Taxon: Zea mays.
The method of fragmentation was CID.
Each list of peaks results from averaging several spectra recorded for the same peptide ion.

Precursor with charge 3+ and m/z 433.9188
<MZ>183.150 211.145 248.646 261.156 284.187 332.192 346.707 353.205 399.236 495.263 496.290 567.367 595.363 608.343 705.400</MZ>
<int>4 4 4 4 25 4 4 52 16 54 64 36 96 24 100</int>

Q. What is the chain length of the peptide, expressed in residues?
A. 11 residues.

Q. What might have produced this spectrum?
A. {"IREPVPLYANK": "99%"}

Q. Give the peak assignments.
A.
* 705.400 = y6
* 595.363 = b5
* 496.290 = b4
* 495.263 = y4
* 353.205 = y6²⁺
* 567.367 = a5
* 608.343 = y5
* 399.236 = b3
* 211.145 = int PL
* 248.646 = b4²⁺
* 183.150 = int PL-CO
* 261.156 = y2
* 346.707 = b6²⁺
* 332.192 = y3

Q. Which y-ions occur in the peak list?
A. y2, y3, y4, y5 and y6.

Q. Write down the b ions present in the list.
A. b3, b4, b5 and b6.

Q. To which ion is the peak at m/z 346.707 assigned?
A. m/z 346.707 is due to b6²⁺, that is, the first 6 residues (IREPVP), charge 2+.